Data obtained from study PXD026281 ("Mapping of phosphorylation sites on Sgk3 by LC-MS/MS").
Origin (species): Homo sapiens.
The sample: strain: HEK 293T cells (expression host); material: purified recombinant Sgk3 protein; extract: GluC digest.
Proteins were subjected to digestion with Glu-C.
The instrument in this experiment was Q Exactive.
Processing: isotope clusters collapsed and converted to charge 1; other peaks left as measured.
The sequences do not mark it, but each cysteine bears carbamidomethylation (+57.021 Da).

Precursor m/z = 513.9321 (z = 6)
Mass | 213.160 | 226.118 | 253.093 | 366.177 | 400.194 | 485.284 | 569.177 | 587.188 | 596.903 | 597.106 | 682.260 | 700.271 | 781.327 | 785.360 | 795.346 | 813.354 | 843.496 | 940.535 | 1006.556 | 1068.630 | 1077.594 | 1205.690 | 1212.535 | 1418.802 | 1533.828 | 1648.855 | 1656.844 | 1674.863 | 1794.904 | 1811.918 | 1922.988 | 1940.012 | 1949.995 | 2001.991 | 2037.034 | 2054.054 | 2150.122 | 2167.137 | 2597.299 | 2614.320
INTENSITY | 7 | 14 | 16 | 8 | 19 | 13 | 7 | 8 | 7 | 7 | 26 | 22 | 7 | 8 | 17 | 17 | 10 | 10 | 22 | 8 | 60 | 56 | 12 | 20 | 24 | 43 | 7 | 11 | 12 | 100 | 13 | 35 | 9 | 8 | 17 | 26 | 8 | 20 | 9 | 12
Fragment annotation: 843.496 (y7); 1006.556 (y8); 1077.594 (y9); 1205.690 (y10); 1418.802 (y12); 1533.828 (y13); 1648.855 (y14); 1811.918 (y15); 1940.012 (y16); 2054.054 (y17); 2167.137 (y18); 2614.320 (y22); 213.160 (b2); 1794.904 (y15-17); 1922.988 (y16-17); 2037.034 (y17-17); 2150.122 (y18-17); 2597.299 (y22-17); 781.327 (b7-18); 253.093 (internal-DH); 366.177 (internal-LDH)
Interpretation: VLDHCSSILNKYDDNVKAYFKRGKAH [99%]
Chemical formula: C136H212N40O40S
Monoisotopic mass: 3077.5505 Da
Matched intensity: 70%
Source protein: AH receptor-interacting protein (AIP, O00170)
Specificity: one end was not made by the enzyme
Order not shown by the fragments: V1-L2, D3-H4, C5-I8, N15-V16, F20-H26